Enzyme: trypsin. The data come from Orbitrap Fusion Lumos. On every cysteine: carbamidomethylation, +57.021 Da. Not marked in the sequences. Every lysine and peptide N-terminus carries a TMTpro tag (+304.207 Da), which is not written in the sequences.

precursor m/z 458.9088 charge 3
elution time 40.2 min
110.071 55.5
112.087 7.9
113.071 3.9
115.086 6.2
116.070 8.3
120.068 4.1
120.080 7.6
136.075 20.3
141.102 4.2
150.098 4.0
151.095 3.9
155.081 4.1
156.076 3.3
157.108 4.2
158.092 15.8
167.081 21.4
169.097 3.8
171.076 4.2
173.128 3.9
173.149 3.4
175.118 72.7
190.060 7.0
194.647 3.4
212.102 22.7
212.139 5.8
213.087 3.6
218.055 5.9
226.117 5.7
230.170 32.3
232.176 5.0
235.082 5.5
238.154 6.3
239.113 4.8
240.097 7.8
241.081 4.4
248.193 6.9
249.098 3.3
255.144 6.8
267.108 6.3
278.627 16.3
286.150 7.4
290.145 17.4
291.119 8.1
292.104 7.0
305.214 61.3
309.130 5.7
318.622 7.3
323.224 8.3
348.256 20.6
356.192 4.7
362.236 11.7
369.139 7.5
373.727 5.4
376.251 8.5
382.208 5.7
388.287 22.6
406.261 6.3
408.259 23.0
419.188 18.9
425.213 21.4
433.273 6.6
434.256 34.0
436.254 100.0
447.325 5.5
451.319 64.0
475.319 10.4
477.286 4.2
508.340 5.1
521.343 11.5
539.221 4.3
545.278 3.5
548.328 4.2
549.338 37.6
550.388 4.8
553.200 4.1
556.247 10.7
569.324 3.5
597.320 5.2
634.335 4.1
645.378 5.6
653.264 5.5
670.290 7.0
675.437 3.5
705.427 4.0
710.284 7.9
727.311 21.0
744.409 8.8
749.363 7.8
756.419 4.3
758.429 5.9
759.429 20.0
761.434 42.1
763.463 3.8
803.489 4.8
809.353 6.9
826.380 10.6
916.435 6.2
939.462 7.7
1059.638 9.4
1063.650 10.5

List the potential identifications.
#1 MIVGNHEDR, probability 99%

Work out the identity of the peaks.
110.071 -> Imm-H; 112.087 -> Imm-R-NH3; 157.108 -> y1-H2O; 158.092 -> y1-NH3; 175.118 -> y1; 278.627 -> y4^2; 290.145 -> y2; 305.214 -> tag ion; 309.130 -> GNH internal; 408.259 -> a1; 419.188 -> y3; 436.254 -> b1; 521.343 -> a2; 539.221 -> y4-NH3; 549.338 -> b2; 556.247 -> y4; 653.264 -> y5-NH3; 670.290 -> y5; 705.427 -> b4; 710.284 -> y6-NH3; 727.311 -> y6; 809.353 -> y7-NH3; 826.380 -> y7; 939.462 -> y8

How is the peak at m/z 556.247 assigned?
m/z 556.247: y4, the last 4 residues (HEDR), charge 1+.

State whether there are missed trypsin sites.
There are none.

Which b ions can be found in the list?
b1, b2 and b4.

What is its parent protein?
Glycerol-3-phosphate acyltransferase 4 (Gpat4, Q8K2C8), residues 445 to 453.